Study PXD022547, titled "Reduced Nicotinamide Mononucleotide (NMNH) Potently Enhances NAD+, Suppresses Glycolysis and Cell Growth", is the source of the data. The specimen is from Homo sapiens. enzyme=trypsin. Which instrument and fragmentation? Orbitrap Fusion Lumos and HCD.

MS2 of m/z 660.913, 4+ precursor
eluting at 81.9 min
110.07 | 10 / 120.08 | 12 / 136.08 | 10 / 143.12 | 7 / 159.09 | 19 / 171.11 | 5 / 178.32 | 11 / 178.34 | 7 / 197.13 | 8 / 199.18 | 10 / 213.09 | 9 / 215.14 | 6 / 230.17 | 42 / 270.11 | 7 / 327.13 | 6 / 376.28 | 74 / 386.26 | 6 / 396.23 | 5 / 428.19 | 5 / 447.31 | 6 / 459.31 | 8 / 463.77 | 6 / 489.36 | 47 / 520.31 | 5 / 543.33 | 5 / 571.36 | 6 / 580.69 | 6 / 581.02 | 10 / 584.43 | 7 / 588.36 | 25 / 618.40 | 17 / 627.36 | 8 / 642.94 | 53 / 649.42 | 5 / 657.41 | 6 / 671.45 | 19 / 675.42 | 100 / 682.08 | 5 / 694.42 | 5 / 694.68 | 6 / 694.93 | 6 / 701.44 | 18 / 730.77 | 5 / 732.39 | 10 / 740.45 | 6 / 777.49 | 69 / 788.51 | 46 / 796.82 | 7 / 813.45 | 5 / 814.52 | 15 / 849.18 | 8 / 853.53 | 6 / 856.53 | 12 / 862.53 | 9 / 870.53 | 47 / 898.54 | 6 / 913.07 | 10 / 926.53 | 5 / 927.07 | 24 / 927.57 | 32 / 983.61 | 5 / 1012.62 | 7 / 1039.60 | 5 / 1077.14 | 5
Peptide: TK[TMT6plex]EILLK[TMT6plex]GPDWILGEIK[TMT6plex]
Match confidence: confident, 99%
Mods: a TMT 6/10/11-plex tag on K2, a TMT 6/10/11-plex tag on K7 and a TMT 6/10/11-plex tag on K17; Molecular formula: C116[13C]12H213N24[15N]3O31; Monoisotopic mass: 2639.6234 Da; Intensity explained: 74%; Bond coverage: 13 of 16; Protein: NADH dehydrogenase [ubiquinone] flavoprotein 1, mitochondrial (NDUFV1, P49821); Protein positions: 65-81; Protein's organism: Homo sapiens
Peak labels: 143.12 -> internal LG-28 | 159.09 -> W immonium | 171.11 -> internal LG | 213.09 -> internal PD | 230.17 -> tag ion | 270.11 -> internal GPD | 376.28 -> y1 | 459.31 -> b2 | 489.36 -> y2 | 580.69 -> b11^3 | 581.02 -> b11^3+i | 584.43 -> internal LLK[TMT6plex] | 588.36 -> b3 | 618.40 -> y3 | 627.36 -> internal K[TMT6plex]GPD | 642.94 -> b7^2 | 657.41 -> y4-18 | 671.45 -> b8^2 | 675.42 -> y4 | 701.44 -> b4 | 777.49 -> b10^2 | 788.51 -> y5 | 814.52 -> b5 | 870.53 -> b11^2 | 927.07 -> b12^2 | 927.57 -> b12^2+i | 983.61 -> b13^2